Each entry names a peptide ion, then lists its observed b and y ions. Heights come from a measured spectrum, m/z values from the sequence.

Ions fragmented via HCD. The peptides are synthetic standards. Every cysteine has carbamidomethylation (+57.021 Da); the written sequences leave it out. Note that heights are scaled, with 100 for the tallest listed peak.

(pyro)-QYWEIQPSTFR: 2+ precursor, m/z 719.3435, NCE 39
175.119 19 y(1)
275.103 2 b(2)
322.187 7 y(2)
423.235 3 y(3)
461.182 41 b(3)
510.267 7 y(4)
590.225 4 b(4)
607.320 100 y(5)
735.378 37 y(6)
848.462 28 y(7)
977.505 14 y(8)

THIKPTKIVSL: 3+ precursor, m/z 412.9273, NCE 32
110.071 8 immonium H
132.102 65 y(1)
219.134 40 y(2)
239.114 100 b(2)
289.176 1 b(5)++
352.198 39 b(3)
379.245 17 y(7)++
403.748 19 b(7)++
443.292 2 y(8)++
460.290 23 b(8)++
480.293 7 b(4)
509.824 11 b(9)++
553.340 6 b(10)++
559.381 3 y(5)
577.346 2 b(5)
678.393 4 b(6)
757.482 11 y(7)
806.488 6 b(7)
885.577 2 y(8)
919.572 2 b(8)

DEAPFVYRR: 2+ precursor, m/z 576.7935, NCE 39
175.119 100 y(1)
245.077 27 b(2)
316.114 4 b(3)
419.240 31 y(6)++
454.759 24 y(7)++
494.283 4 y(3)
519.280 21 y(8)++
593.352 5 y(4)
822.367 4 b(7)
837.473 6 y(6)

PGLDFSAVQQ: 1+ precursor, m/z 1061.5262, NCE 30
155.081 8 b(2)
268.166 19 b(3)
275.135 12 y(2)
383.193 100 b(4)
530.261 32 b(5)
617.293 18 b(6)
688.330 44 b(7)
787.398 38 b(8)
915.457 23 b(9)

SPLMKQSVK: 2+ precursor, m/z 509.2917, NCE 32
147.113 51 y(1)
185.092 40 b(2)
246.181 8 y(2)
298.176 36 b(3)
333.213 11 y(3)
343.189 2 b(6)++
360.707 3 y(6)++
386.705 3 b(7)++
417.249 22 y(7)++
429.217 13 b(4)
461.272 18 y(4)
465.776 100 y(8)++
557.312 6 b(5)
589.367 37 y(5)
685.370 11 b(6)
720.407 63 y(6)
772.402 13 b(7)
833.491 50 y(7)
871.471 10 b(8)
930.544 4 y(8)

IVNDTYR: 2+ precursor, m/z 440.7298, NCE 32
175.119 13 y(1)
213.160 13 b(2)
338.182 3 y(2)
439.230 29 y(3)
554.257 13 y(4)
668.300 100 y(5)
767.368 36 y(6)

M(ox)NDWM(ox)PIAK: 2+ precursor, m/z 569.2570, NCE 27
147.113 28 y(1)
218.150 45 y(2)
262.086 36 b(2)
331.234 4 y(3)
377.113 29 b(3)
381.204 2 y(6)++
428.287 100 y(4)
563.192 12 b(4)
575.322 36 y(5)
710.227 18 b(5)
761.401 44 y(6)
876.428 42 y(7)
920.364 3 b(7)
990.471 16 y(8)

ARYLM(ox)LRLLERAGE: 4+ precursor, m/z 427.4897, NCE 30
148.060 8 y(1)
205.082 5 y(2)
228.146 38 b(2)
307.509 6 b(7)+++
326.168 8 b(5)++
391.209 66 b(3)
432.220 19 y(4)
460.760 35 b(7)++
472.270 20 y(8)++
477.947 29 b(11)+++
501.626 7 b(12)+++
504.293 61 b(4)
517.302 18 b(8)++
520.633 36 b(13)+++
528.812 100 y(9)++
545.971 13 y(13)+++
573.844 13 b(9)++
602.329 58 y(10)++
651.328 5 b(5)
674.347 8 y(6)

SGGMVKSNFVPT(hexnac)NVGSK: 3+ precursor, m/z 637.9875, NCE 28
147.113 2 y(1)
202.082 5 b(3)
234.145 2 y(2)
291.166 14 y(3)
333.123 16 b(4)
381.184 2 b(8)++
390.235 6 y(4)
432.191 23 b(5)
453.232 11 y(7)++
454.718 11 b(9)++
560.286 7 b(6)
647.318 8 b(7)
761.361 20 b(8)
811.398 2 b(14)++
855.940 100 y(14)++
905.457 63 y(7)
908.429 85 b(9)
1007.498 39 b(10)

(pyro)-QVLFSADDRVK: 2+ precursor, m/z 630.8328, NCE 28
147.113 8 y(1)
211.108 1 b(2)
246.181 3 y(2)
324.192 46 b(3)
352.190 2 y(6)++
395.706 18 y(7)++
402.282 16 y(3)
469.241 61 y(8)++
471.260 19 b(4)
517.309 21 y(4)
525.783 32 y(9)++
558.292 9 b(5)
632.336 28 y(5)
703.373 42 y(6)
790.405 100 y(7)
937.474 28 y(8)
1015.484 4 b(9)
1050.558 2 y(9)
1114.553 5 b(10)

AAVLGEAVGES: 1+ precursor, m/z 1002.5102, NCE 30
143.081 4 b(2)
235.092 2 y(2)
242.150 100 b(3)
292.114 6 y(3)
355.234 25 b(4)
391.182 9 y(4)
412.255 23 b(5)
462.219 5 y(5)
541.298 62 b(6)
612.335 96 b(7)
648.284 4 y(7)
711.404 17 b(8)
761.368 6 y(8)
768.425 5 b(9)
897.468 5 b(10)

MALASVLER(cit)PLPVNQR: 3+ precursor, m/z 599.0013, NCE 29
175.119 1 y(1)
203.085 14 b(2)
307.174 17 y(5)++
316.169 9 b(3)
387.206 4 b(4)
412.243 9 y(7)++
417.220 2 y(3)
474.238 3 b(5)
490.785 1 y(8)++
516.289 2 y(4)
573.307 8 b(6)
613.342 100 y(5)
686.391 5 b(7)
726.426 6 y(6)
815.433 8 b(8)
823.478 80 y(7)
972.518 2 b(9)
1069.571 1 b(10)